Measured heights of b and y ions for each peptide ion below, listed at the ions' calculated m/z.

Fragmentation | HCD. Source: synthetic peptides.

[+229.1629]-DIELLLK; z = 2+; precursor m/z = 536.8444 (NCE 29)
147.1128	38	y1
260.1969	32	y2
345.1971	3	b1
373.2809	6	y3
458.2812	3	b2
486.3650	8	y4
587.3238	29	b3
700.4079	70	b4
728.4916	1	y6
813.4919	100	b5
926.5760	39	b6

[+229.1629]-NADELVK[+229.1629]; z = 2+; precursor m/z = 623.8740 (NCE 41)
344.2131	48	b1
376.2757	95	y1
415.2502	25	b2
475.3441	40	y2
530.2772	100	b3
588.4282	32	y3
659.3198	88	b4
717.4708	44	y4
772.4039	77	b5
832.4977	12	y5
871.4723	39	b6
903.5349	17	y6

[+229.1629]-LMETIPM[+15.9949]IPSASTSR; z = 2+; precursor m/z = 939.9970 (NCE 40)
175.1190	31	y1
262.1510	12	y2
343.2543	78	b1
363.1987	8	y3
450.2307	6	y4
474.2948	39	b2
521.2678	13	y5
603.3373	77	b3
608.2998	4	y6
704.3850	100	b4
705.3526	41	y7
817.4691	53	b5
818.4366	19	y8
914.5219	5	b6
1062.5248	4	y10

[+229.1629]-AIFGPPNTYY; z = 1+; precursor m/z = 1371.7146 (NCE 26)
301.2073	12	b1
414.2914	32	b2
561.3598	59	b3
618.3813	65	b4
657.2878	5	y5
715.4340	15	b5
754.3406	100	y6
811.3621	21	y7
926.5297	23	b7
958.4305	17	y8
1027.5774	37	b8
1071.5145	11	y9
1190.6407	49	b9

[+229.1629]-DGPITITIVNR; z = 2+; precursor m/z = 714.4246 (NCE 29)
175.1190	89	y1
289.1619	7	y2
345.1971	100	b1
388.2303	5	y3
402.2186	24	b2
499.2714	5	b3
501.3144	5	y4
602.3621	10	y5
612.3555	20	b4
713.4031	23	b5
816.4938	13	y7
826.4872	14	b6
927.5349	19	b7
1026.6306	13	y9
1040.6189	14	b8
1083.6521	53	y10
1139.6874	9	b9
1253.7302	16	b10

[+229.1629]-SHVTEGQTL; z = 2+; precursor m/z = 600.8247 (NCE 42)
132.1019	13	y1
233.1496	14	y2
317.2022	18	b1
327.6923	26	b4^2+
392.2136	15	b5^2+
420.7243	11	b6^2+
454.2611	100	b2
553.3296	46	b3
654.3773	16	b4
783.4199	11	b5
840.4413	18	b6

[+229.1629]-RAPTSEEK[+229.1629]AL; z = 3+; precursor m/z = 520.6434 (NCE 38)
132.1019	31	y1
193.6393	45	b1^2+
203.1390	33	y2
229.1579	21	b2^2+
277.6842	2	b3^2+
328.2081	26	b4^2+
371.7241	14	b5^2+
386.2713	21	b1
436.2454	83	b6^2+
453.2607	83	y6^2+
457.3084	10	b2
500.7667	95	b7^2+
552.3109	5	y8^2+
560.3969	100	y3
587.8295	12	y9^2+
655.4089	5	b4
679.3956	31	b8^2+
689.4395	69	y4
714.9142	10	b9^2+
818.4821	26	y5
871.4835	10	b6
905.5141	33	y6
1000.5261	19	b7
1006.5618	5	y7
1103.6146	17	y8
1174.6517	5	y9